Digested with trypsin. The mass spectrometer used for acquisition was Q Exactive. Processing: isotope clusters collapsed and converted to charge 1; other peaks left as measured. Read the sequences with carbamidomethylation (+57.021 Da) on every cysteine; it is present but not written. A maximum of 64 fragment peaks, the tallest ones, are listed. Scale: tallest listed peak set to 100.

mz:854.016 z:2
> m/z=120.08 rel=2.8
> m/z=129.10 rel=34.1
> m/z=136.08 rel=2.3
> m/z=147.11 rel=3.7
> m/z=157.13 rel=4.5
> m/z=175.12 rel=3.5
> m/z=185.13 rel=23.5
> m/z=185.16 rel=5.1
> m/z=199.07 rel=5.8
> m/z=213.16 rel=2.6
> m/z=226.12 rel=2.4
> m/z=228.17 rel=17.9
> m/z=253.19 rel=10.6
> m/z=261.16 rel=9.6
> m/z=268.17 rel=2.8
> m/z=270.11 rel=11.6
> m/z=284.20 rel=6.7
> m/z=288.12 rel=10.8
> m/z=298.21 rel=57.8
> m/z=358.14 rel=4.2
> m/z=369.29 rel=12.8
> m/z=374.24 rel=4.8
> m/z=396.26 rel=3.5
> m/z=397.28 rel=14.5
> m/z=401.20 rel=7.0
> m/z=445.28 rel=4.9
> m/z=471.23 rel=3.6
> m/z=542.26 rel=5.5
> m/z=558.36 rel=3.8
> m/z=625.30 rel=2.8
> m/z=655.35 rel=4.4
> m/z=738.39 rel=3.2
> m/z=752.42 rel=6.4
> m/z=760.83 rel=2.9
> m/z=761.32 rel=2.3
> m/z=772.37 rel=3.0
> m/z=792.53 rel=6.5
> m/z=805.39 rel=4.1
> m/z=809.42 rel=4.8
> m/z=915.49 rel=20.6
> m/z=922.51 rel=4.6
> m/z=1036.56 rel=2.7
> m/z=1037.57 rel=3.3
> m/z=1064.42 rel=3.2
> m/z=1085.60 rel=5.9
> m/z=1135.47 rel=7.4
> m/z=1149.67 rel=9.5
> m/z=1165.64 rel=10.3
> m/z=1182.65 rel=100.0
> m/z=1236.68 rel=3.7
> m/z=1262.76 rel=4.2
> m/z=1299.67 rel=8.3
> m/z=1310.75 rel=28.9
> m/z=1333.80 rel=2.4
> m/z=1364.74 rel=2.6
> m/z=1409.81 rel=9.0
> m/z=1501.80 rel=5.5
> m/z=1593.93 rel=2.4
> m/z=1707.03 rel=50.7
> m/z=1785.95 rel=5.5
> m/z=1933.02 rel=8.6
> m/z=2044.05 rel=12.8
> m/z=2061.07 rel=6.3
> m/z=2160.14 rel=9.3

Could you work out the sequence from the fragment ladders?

Precursor record: m/z 854.016 | charge 2+ | neutral mass 1706.017 Da.

y fragments, read from the C-terminus, starting with one water and one proton (19.018):
y1 147.11: +128.09 = K
y2 261.16: +114.05 = N
y3 374.24: +113.08 = L/I
y4 445.28: +71.04 = A
y5 558.36: +113.08 = L/I
y 915.49: +357.13 = an unread stretch
y 1085.60: +170.11 = a gap that may be A + V, or G + L/I (this step gives no order)
y 1182.65: +97.05 = P
y 1310.75: +128.10 = K
y 1409.81: +99.06 = V
y 1593.93: +184.12 = a gap that may be A + L/I (this step gives no order)
Subtracting the last y ion from MH+: 113.09 = L/I

b ions read from the N-terminal end; the starting point is a proton (1.007):
b2 185.13: +184.12 = a gap that may be A + L/I (this step gives no order)
b3 298.21: +113.08 = L/I
b4 397.28: +99.07 = V
b 792.53: +395.25 = an unread stretch
b 1149.67: +357.14 = an unread stretch
b 1262.76: +113.09 = L/I
b 1333.80: +71.04 = A
Going from the last b ion to the whole peptide (MH+ minus water): 355.21 = an unread stretch

Joining the ladders at b 185.13 and y 1593.93: 71.03 = A

Together the steps give LALVKP<170.11><357.14>LALNK, with each open stretch written as its mass. Read L as L or I.

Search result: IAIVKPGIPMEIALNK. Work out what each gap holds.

GI weighs 170.106, for the gap of 170.11.
PME weighs 357.136, for the gap of 357.14.
Whole peptide: calculated 1706.016 Da, measured 1706.017.

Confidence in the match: 99%
Explained peaks:
mz,ion
129.10,y1-H2O
147.11,y1
157.13,a2
185.13,b2
185.16,int IV-CO
213.16,int IV
228.17,int VK
261.16,y2
268.17,int PGI
284.20,int AIV
298.21,b3
358.14,int PME
369.29,a4
374.24,y3
396.26,int KPGI
397.28,b4
445.28,y4
471.23,int IPME
542.26,int PMEIA
558.36,y5
625.30,int PGIPME
655.35,int PMEIAL
792.53,b8
915.49,y8
1085.60,y10
1149.67,b11
1165.64,y11-NH3
1182.65,y11
1262.76,b12
1310.75,y12
1333.80,b13
1409.81,y13
1593.93,y15
1707.03,precursor